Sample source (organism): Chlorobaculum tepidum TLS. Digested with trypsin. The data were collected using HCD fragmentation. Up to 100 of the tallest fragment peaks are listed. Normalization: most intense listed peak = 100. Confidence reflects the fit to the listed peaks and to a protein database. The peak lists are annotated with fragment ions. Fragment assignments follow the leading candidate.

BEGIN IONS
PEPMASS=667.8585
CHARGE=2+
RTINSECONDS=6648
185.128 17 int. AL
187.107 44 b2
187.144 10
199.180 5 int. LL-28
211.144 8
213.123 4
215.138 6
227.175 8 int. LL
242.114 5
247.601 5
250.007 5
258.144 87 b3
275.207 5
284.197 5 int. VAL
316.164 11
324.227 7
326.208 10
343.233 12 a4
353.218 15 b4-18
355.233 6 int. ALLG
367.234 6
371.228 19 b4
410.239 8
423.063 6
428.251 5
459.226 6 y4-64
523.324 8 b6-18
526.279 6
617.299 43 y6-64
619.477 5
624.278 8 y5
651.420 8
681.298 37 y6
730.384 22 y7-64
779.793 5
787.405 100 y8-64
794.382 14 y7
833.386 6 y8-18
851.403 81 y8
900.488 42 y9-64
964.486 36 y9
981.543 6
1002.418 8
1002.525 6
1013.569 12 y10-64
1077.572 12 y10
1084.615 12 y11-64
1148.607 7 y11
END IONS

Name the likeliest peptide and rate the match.
SVALLGIGTM[+15.9949]SNR
ID confidence: near certain

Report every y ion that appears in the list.
y5, y6, y7, y8, y9, y10 and y11.